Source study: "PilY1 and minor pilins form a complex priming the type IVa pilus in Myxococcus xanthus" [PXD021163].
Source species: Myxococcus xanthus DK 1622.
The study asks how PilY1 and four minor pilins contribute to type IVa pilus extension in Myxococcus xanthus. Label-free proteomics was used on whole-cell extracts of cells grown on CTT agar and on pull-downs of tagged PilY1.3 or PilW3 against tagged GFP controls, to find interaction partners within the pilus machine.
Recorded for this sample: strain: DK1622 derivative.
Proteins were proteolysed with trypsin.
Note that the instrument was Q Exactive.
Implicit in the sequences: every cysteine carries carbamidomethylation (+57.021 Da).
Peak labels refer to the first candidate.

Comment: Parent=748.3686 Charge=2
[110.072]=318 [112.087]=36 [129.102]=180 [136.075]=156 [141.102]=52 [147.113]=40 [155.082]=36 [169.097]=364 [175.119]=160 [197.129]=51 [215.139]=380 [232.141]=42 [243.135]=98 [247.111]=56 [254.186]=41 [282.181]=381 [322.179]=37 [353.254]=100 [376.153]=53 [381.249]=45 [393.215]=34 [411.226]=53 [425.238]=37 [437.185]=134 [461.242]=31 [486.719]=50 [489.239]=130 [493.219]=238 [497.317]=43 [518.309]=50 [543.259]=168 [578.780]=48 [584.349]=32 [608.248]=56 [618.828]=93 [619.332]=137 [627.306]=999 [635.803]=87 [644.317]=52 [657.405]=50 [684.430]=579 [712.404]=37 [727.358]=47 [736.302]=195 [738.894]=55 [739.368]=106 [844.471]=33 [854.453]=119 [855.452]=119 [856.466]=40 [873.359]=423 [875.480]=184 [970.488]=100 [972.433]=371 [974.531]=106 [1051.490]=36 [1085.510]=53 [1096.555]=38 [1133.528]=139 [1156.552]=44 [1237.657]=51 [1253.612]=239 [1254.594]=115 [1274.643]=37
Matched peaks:
- y1 +R, 175.12
- y4 +GTC, 493.22
- y5 +D, 608.25
- y6 +Q, 736.30
- y7 +H, 873.36
- y7^2, 437.19
- y8 +V, 972.43
- y8^2, 486.72
- y9 +I, 1085.51
- y9^2, 543.26
- y10 +A, 1156.55
- y10^2, 578.78
- y11 +P, 1253.61
- y11^2, 627.31
- b2 +EI, 243.14
- b4 +PA, 411.23
- b3-H2O, 322.18
- b4-H2O, 393.22
- a2, 215.14
- prec-H2O^2, 739.37
- internal PA-CO, 141.10
- internal PA, 169.10
- internal IPA, 282.18
- internal PAIV, 381.25
- internal PAIVH, 518.31
- imm(H), 110.07
- imm(R-NH3), 112.09
Call: EIPAIVHQDGTCR [almost certain]
Modifications: only the fixed ones
Error: -1.5 ppm
Matched intensity: 61%
Cleavages seen: 9 of 12
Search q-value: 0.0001
Organism: Myxococcus xanthus
Precursor neutral mass: 1494.723 Da